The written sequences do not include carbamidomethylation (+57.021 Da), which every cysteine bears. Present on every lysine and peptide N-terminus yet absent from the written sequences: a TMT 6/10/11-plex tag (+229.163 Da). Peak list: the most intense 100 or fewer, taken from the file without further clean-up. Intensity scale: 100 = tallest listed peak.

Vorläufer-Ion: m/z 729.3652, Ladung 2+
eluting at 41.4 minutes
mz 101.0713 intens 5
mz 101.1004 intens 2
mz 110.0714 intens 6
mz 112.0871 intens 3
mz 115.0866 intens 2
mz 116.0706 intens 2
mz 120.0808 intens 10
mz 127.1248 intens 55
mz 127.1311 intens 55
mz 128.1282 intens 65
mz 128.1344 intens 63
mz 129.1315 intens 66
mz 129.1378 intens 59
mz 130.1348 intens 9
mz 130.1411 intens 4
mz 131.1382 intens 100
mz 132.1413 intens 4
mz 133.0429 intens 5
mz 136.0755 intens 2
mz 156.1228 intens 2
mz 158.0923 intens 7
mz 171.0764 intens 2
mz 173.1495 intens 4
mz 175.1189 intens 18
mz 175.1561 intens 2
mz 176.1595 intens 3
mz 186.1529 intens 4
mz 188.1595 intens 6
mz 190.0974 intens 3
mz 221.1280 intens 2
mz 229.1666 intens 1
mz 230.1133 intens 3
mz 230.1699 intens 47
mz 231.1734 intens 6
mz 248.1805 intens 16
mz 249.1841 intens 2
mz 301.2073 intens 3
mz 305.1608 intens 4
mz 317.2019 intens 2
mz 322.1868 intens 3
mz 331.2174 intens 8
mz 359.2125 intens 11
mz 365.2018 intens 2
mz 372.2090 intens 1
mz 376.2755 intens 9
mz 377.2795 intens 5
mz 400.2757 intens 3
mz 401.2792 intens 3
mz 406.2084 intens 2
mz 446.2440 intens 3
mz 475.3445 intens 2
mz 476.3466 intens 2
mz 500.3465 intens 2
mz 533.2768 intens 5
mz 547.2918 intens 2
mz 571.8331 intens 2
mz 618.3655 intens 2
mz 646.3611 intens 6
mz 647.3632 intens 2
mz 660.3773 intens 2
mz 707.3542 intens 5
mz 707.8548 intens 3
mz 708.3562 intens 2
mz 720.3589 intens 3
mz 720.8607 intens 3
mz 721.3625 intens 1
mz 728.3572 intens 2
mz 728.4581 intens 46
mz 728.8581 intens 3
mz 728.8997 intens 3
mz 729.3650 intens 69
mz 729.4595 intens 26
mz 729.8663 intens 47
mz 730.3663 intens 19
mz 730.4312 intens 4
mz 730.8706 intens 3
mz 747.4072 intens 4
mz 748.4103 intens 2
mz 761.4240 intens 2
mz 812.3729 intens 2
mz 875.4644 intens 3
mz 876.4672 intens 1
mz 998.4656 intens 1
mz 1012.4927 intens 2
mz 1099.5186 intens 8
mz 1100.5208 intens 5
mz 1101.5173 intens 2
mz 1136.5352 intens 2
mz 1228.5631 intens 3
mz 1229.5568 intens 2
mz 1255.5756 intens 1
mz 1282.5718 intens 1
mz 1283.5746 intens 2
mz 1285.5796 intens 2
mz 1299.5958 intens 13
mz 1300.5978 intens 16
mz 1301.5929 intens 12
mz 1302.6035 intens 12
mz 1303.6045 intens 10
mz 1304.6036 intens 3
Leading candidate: ESSLTQCTFR (99%)
Modified residues: only the fixed ones | Molecular formula: C58[13C]4H101N16[15N]O21S | Monoisotopic mass: 1456.7183 Da | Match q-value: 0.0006 | Protein match: Soluble scavenger receptor cysteine-rich domain-containing protein SSC5D (LOC102083301, I3KDX6) | Residues: 607-616 | Measured neutral mass: 1456.716 Da | Order not shown by the fragments: C7-T8
Annotation: 101.0713 imm(Q), 112.0871 imm(R-NH3), 120.0808 imm(F), 127.1248 tag reporter, 127.1311 tag reporter, 128.1282 tag reporter, 128.1344 tag reporter, 129.1315 tag reporter, 129.1378 tag reporter, 130.1348 tag reporter, 130.1411 tag reporter, 131.1382 tag reporter, 132.1413 tag reporter iso1, 133.0429 imm(C(cam)), 158.0923 y1-NH3, 175.1189 y1, 230.1699 whole tag, 231.1734 whole tag iso1, 305.1608 y2-NH3, 322.1868 y2, 331.2174 a1, 359.2125 b1, 406.2084 y3-NH3, 446.2440 b2, 533.2768 b3, 618.3655 a4, 646.3611 b4, 647.3632 b4 iso1, 720.3589 precursor-H2O++, 720.8607 precursor-H2O++ iso1, 721.3625 precursor-H2O++ iso2, 729.3650 precursor++, 729.8663 precursor++ iso1, 730.3663 precursor++ iso2, 730.8706 precursor++ iso3, 747.4072 b5, 748.4103 b5 iso1, 812.3729 y6, 875.4644 b6, 876.4672 b6 iso1, 1012.4927 y8, 1099.5186 y9, 1100.5208 y9 iso1, 1101.5173 y9 iso2, 1136.5352 b8

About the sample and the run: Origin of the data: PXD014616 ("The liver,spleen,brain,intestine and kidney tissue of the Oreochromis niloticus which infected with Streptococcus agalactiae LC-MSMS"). Sampled organism(s): Oreochromis niloticus niloticus. Conditions of this sample: fraction: 10. Protease for the digest: trypsin. Setup: Q Exactive, HCD.